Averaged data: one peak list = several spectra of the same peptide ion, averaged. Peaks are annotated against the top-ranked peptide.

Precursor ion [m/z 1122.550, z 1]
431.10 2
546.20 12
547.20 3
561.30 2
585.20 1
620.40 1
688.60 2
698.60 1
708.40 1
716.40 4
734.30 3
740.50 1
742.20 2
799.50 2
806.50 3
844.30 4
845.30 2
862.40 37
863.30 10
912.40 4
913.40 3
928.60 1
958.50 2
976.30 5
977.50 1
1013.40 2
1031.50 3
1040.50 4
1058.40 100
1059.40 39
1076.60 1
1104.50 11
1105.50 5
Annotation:
862.40 y8+
1104.50 parent-H2O+
Candidates: {"M[+15.9949]IPGFEDGIK": "near certain, 99%"}
Modified residues: oxidation on M1; Formula: C50H79N11O16S; Share of listed intensity explained: 18%; Protein: Trigger factor (tig, P0A850); Protein positions: 194-203; Organism: Escherichia coli; Residues whose order the peaks leave open: M1-I2, P3-K10

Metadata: The material is from Escherichia coli. Fragment ions were generated by CID. Fragments were measured at unit resolution, so match them within 0.5 m/z.